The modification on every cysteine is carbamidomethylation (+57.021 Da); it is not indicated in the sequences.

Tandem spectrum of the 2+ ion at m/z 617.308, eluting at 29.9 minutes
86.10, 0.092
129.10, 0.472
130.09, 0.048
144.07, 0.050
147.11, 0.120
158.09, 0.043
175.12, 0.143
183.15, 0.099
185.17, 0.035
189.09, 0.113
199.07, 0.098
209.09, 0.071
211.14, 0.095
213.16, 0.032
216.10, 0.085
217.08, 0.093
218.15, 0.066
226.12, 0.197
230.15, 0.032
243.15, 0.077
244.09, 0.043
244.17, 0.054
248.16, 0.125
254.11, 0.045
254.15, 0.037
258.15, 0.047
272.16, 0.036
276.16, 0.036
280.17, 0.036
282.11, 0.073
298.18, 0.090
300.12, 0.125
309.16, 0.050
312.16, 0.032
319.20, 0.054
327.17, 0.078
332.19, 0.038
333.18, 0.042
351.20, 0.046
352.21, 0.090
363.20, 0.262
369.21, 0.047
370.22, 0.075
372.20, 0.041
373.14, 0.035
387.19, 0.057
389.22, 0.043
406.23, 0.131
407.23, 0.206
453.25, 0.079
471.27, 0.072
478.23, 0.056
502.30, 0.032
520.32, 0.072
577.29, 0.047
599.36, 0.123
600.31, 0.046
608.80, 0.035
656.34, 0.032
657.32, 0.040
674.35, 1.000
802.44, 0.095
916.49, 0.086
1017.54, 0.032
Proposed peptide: DTTNKPVDTSR (very high)
Intensity explained: 39% | Observed mass: 1232.601 Da
Peak labels:
* 158.09 = y1-NH3
* 175.12 = y1
* 189.09 = a2
* 199.07 = b2-H2O
* 217.08 = b2
* 300.12 = b3-H2O
* 312.16 = internal PVD
* 363.20 = y3
* 478.23 = y4
* 577.29 = y5
* 608.80 = p-NH3^2
* 656.34 = y6-H2O
* 657.32 = b6
* 674.35 = y6
* 802.44 = y7
* 916.49 = y8
* 1017.54 = y9

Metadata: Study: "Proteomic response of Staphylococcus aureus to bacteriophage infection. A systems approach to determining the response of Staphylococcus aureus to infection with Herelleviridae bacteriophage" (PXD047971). Material from Staphylococcus aureus was analysed. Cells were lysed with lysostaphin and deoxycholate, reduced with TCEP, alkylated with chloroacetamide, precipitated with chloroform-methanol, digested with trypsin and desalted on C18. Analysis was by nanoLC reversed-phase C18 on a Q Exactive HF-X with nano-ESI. The sample: strain: SA191REV (sequence type 239); material: cells; medium: LB. Digestion was done with trypsin.